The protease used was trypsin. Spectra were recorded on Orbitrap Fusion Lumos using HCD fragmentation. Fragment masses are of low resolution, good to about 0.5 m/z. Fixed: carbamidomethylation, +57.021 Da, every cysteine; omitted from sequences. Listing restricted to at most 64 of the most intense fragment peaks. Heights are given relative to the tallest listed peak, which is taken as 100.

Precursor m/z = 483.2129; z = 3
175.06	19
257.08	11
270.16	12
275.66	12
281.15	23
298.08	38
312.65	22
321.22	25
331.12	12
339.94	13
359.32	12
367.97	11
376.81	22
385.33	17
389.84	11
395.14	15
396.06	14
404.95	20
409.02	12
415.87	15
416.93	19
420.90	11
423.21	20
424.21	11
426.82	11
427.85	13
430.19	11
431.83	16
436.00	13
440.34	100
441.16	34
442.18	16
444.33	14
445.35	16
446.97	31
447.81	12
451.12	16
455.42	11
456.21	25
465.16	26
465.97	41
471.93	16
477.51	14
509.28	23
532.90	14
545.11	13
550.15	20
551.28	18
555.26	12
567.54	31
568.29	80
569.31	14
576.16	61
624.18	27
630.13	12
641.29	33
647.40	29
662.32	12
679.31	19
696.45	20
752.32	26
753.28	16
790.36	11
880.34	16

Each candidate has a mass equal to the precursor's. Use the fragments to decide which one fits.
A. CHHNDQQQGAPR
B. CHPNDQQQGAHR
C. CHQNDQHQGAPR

B = CHPNDQQQGAHR. b and y ions that find a matching peak: 3 for A, 14 for B and 4 for C.

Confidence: 0.99
Peak labels: 175.06 y1; 270.16 a2; 298.08 b2; 312.65 b5 2+; 376.81 b6 2+; 395.14 b3; 440.34 y4; 441.16 y4 isotope; 477.51 p-H2O 3+; 509.28 b4; 568.29 y5; 569.31 y5 isotope; 576.16 y10 2+; 624.18 b5; 696.45 y6; 752.32 b6; 753.28 b6 isotope; 880.34 b7